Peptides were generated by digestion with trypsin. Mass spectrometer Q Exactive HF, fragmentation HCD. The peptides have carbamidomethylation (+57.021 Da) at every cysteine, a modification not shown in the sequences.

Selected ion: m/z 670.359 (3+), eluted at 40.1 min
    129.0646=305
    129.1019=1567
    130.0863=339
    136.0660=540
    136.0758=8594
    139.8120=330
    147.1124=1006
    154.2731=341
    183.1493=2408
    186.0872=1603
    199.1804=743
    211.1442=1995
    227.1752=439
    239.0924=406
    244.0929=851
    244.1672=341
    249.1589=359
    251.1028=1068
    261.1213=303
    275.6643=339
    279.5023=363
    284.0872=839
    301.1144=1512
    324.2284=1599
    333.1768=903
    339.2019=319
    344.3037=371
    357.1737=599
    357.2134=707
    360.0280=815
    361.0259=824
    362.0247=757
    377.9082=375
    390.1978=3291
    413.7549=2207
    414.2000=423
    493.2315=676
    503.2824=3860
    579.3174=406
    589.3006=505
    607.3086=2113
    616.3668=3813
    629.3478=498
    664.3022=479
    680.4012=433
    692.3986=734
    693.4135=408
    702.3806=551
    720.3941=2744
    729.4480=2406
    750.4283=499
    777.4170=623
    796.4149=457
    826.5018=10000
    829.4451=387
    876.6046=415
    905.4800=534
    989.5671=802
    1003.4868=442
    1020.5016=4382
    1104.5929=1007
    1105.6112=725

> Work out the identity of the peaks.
{"y1-H2O": 129.1019, "y1-NH3": 130.0863, "immonium Y": 136.0758, "y1": 147.1124, "int. GQ": 186.0872, "int. LI-CO": 199.1804, "b2-NH3": 211.1442, "int. LI": 227.1752, "int. QD": 244.0929, "int. SY": 251.1028, "int. YP": 261.1213, "int. GQD": 301.1144, "int. PLI": 324.2284, "y3": 333.1768, "b3-H2O": 339.2019, "b3": 357.2134, "y4": 390.1978, "y8++": 413.7549, "int. LGQD": 414.2000, "int. ESYL": 493.2315, "y5": 503.2824, "a5": 579.3174, "b5-H2O": 589.3006, "b5": 607.3086, "y6": 616.3668, "a6": 692.3986, "b6-H2O": 702.3806, "b6": 720.3941, "y7": 729.4480, "b7": 777.4170, "y8": 826.5018, "b8": 905.4800, "y9": 989.5671, "b9": 1020.5016, "y10": 1104.5929}

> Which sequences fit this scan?
KVESYLGQDYPLIIGGEK
Confidence in the match: firm, 99%